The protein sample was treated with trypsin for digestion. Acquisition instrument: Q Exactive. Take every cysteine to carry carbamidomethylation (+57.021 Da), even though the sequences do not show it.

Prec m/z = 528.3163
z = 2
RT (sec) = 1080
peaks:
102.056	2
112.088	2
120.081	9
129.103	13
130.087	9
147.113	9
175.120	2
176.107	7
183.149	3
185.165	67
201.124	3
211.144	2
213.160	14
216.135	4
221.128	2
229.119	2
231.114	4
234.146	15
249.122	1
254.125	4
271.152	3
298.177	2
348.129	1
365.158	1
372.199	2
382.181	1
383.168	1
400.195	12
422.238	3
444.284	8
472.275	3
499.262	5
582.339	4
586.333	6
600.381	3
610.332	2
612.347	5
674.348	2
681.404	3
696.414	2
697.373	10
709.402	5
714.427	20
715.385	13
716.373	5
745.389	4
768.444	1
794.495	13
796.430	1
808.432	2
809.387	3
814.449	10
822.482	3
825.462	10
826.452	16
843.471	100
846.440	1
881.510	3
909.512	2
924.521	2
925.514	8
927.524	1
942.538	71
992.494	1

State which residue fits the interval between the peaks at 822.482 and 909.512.
Subtraction gives 87.030, which matches the residue mass of serine (S) (87.032).

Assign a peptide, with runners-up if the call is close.
IVENRPISK, 99%

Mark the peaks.
843.471 y7, 942.538 y8, 185.165 a2, 714.427 y6, 234.146 y2, 213.160 b2, 129.103 y1-H2O, 794.495 a7, 400.195 internal ENR, 825.462 y7-H2O, 130.087 y1-NH3, 147.113 y1, 444.284 y4, 925.514 y8-NH3, 499.262 internal VENR, 612.347 b5, 709.402 b6, 216.135 y2-H2O, 681.404 a6, 183.149 internal PI-CO, 600.381 y5, 422.238 y7++, 201.124 internal IS, 822.482 b7, 271.152 internal NR, 229.119 internal VE, 298.177 internal PIS, 909.512 b8, 924.521 y8-H2O, 112.088 imm. R-NH3, 696.414 y6-H2O, 211.144 internal PI, 102.056 imm. E, 382.181 internal ENR-H2O

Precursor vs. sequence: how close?
The calculated m/z comes out at 528.3140, for an error of +4.3 ppm.

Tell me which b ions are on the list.
b2, b5, b6, b7 and b8.

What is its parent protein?
Small ribosomal subunit protein uS17 (rpsQ, A0AA87TFT2, Treponema medium), residues 68 to 76.